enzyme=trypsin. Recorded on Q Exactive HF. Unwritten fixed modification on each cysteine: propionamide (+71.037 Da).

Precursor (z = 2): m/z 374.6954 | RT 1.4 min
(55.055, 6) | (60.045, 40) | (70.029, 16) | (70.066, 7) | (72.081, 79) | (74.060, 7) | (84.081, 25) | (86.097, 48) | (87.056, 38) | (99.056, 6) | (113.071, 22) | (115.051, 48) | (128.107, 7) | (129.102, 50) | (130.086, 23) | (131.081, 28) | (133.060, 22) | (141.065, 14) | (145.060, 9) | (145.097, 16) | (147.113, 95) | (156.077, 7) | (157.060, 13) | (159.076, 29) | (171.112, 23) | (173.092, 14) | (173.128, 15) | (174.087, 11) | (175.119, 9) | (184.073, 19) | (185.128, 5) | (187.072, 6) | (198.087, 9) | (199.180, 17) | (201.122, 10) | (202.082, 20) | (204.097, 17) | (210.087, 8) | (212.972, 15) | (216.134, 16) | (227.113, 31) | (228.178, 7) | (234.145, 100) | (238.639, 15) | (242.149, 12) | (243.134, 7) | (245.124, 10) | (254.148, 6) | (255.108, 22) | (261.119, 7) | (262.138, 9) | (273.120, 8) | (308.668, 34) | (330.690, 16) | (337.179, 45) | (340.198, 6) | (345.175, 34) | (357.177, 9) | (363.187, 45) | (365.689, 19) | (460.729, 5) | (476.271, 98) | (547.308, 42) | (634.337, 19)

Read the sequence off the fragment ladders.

The precursor is at m/z 374.6954, its charge is 2+, and its neutral mass is 747.376 Da.

Take water plus a proton (19.018) as the start and read the y series from the C-terminus:
y1 147.113: +128.095 = K
y2 234.145: +87.032 = S
y3 363.187: +129.042 = E
y4 476.271: +113.084 = L/I
y5 547.308: +71.037 = A
y6 634.337: +87.029 = S
MH+ exceeds the last y ion by 114.05, corresponding to maybe N, or G + G

Stepping through the b ions from the N-terminus, beginning from a proton (1.007):
b ion 115.051: +114.044 = maybe N, or G + G
b ion 202.082: +87.031 = S
b ion 273.120: +71.038 = A

Combined: {114.044}SALESK. These steps give only the mass of each gap. L stands for leucine or isoleucine, which have the same mass.

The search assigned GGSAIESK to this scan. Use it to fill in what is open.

114.044: GG, 114.043 by calculation
The peptide's calculated mass is 747.376 Da.

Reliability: confident, 99%
Peak assignments: 60.05 -> S immonium, 84.08 -> K-NH3 immonium, 86.10 -> L/I immonium, 87.06 -> a2+, 115.05 -> b2+, 129.10 -> y1-H2O+, 130.09 -> y1-NH3+, 131.08 -> int(SA-CO), 141.07 -> int(SA-H2O), 145.06 -> int(GS), 147.11 -> y1+, 159.08 -> int(SA), 174.09 -> a3+, 184.07 -> b3-H2O+, 185.13 -> int(AI), 202.08 -> b3+, 216.13 -> y2-H2O+, 234.15 -> y2+, 238.64 -> y4++, 243.13 -> int(IE), 245.12 -> a4+, 255.11 -> b4-H2O+, 273.12 -> b4+, 308.67 -> y6-H2O++, 337.18 -> y7-H2O++, 345.18 -> y3-H2O+, 363.19 -> y3+, 365.69 -> prec-H2O++, 476.27 -> y4+, 547.31 -> y5+, 634.34 -> y6+